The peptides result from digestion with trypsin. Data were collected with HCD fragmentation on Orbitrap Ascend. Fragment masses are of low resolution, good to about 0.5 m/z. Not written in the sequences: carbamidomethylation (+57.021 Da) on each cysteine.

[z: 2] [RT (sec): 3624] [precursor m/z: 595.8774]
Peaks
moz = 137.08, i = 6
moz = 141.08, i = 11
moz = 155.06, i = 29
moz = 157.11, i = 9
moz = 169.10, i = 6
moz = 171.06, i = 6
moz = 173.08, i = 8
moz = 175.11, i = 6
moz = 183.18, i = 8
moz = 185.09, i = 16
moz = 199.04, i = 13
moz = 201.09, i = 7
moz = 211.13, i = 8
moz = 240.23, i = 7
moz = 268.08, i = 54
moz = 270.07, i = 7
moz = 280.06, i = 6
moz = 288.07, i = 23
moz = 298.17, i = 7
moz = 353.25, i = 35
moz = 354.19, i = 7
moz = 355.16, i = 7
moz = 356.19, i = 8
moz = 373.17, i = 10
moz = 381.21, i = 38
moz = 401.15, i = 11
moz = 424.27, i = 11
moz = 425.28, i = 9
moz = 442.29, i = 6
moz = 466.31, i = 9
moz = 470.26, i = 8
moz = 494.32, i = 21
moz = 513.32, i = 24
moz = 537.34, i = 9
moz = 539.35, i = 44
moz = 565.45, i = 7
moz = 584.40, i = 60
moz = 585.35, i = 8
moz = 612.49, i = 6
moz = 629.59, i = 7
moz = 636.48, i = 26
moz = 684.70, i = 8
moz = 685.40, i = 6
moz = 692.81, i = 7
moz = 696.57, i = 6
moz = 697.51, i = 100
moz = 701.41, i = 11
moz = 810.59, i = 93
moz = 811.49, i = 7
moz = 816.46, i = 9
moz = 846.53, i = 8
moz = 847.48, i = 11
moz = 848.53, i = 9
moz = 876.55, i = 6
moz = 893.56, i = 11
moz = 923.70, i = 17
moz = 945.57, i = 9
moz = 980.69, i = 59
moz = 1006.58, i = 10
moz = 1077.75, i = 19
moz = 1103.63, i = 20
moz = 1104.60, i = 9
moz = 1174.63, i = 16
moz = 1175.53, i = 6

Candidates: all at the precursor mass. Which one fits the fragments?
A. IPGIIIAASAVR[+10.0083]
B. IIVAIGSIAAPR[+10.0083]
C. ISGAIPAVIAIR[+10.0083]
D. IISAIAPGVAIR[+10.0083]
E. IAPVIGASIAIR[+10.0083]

Candidate A. A count of matched b and y ions gives 16 for A, 7 for B, 8 for C, 6 for D and 10 for E.

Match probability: 99%
Annotation: 183.18 (a2) | 185.09 (y1) | 211.13 (b2) | 240.23 (a3) | 268.08 (b3) | 353.25 (a4) | 381.21 (b4) | 424.27 (y4-H2O) | 442.29 (y4) | 466.31 (a5) | 494.32 (b5) | 513.32 (y5) | 539.35 (y11++) | 584.40 (y6) | 585.35 (y6 isotope) | 697.51 (y7) | 810.59 (y8) | 811.49 (y8 isotope) | 923.70 (y9) | 980.69 (y10) | 1006.58 (b11) | 1077.75 (y11)